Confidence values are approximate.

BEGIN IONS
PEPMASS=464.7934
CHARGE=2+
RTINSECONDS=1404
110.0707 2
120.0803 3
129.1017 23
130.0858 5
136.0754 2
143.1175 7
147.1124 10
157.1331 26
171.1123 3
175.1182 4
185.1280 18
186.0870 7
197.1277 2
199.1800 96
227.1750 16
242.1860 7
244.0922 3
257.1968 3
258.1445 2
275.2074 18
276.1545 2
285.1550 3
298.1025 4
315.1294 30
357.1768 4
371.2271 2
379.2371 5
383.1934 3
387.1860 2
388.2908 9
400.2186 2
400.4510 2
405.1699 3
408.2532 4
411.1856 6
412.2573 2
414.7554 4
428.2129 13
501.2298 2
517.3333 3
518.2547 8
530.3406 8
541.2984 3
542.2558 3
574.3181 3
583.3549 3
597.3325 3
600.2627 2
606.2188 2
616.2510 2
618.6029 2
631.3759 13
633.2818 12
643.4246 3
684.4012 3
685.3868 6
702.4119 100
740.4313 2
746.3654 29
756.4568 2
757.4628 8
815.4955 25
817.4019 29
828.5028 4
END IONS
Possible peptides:
1. LIANELKK, 99%
Elemental formula: C42H77N11O12; Theoretical neutral mass: 927.5753 Da; Intensity explained: 70%; Order taken from the database: none
Peaks accounted for: {"147.1124": "y1", "275.2074": "y2", "388.2908": "y3", "517.3333": "y4", "631.3759": "y5", "702.4119": "y6", "815.4955": "y7", "408.2532": "y7++", "227.1750": "b2", "412.2573": "b4", "541.2984": "b5", "129.1017": "y1-H2O", "130.0858": "y1-NH3", "257.1968": "y2-H2O", "684.4012": "y6-H2O", "685.3868": "y6-NH3", "199.1800": "a2", "157.1331": "IA-CO internal", "185.1280": "IA internal", "186.0870": "AN internal", "242.1860": "LK internal", "244.0922": "NE internal", "315.1294": "ANE internal", "357.1768": "NEL internal", "371.2271": "ELK internal", "428.2129": "IANE internal"}
Probable co-eluting peptide: VANINKLR, charge 2, m/z 464.29; its peaks: b2 171.1123, y1 175.1182, b3 285.1550, y4 530.3406, y5 643.4246, y6 757.4628, y7 828.5028

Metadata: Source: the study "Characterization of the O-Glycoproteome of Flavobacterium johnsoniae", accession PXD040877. This one is from Flavobacterium johnsoniae UW101. The sample: strain: UW101; extract: SDS-PAGE gel bands, trypsin digest. The protease used was trypsin. MS instrument: Orbitrap Fusion Lumos.